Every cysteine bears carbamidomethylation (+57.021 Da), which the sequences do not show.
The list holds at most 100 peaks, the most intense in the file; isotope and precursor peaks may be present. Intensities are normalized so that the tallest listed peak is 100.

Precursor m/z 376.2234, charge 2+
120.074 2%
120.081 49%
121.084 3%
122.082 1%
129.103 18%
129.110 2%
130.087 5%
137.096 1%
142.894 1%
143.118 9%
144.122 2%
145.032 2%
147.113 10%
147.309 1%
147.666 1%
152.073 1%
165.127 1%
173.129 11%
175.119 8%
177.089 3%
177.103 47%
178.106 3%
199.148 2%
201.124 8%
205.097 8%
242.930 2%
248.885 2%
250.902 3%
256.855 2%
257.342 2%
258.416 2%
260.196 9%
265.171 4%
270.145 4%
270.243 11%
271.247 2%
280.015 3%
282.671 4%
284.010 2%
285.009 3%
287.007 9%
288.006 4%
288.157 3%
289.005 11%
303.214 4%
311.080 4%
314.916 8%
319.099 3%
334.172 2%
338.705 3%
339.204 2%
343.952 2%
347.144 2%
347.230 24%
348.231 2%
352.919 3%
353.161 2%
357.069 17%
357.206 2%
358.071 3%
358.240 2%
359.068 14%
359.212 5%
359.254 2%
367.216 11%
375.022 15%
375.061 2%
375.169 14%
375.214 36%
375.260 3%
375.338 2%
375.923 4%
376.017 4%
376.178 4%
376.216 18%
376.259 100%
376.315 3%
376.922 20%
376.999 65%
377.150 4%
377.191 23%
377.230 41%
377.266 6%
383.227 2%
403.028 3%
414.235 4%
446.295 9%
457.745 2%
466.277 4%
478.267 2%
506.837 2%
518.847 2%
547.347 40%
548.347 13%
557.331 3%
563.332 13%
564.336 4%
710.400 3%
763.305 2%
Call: GFTVSLK
Confidence: 98%
PTMs: none
Elemental formula: C35H58N8O10
Monoisotopic mass: 750.4276 Da
Bond coverage: 5 of 6
Protein's organism: Homo sapiens
Precursor neutral mass: 750.432 Da
Order taken from the database: G1-F2
Labelled peaks:
m/z 120.08: imm. F
m/z 121.08: imm. F iso1
m/z 129.10: y1-H2O
m/z 130.09: y1-NH3
m/z 147.11: y1
m/z 173.13: internal TV-CO
m/z 177.10: a2
m/z 178.11: a2 iso1
m/z 201.12: internal TV
m/z 205.10: b2
m/z 260.20: y2
m/z 265.17: y5-H2O²⁺
m/z 270.15: internal TVS-H2O
m/z 288.16: internal TVS
m/z 338.71: y6-H2O²⁺
m/z 339.20: y6-H2O²⁺ iso1
m/z 347.23: y3
m/z 348.23: y3 iso1
m/z 367.22: p-H2O²⁺
m/z 446.30: y4
m/z 547.35: y5
m/z 548.35: y5 iso1

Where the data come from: This one is from Homo sapiens. The enzyme used for digestion was trypsin. Peptides were fragmented with HCD.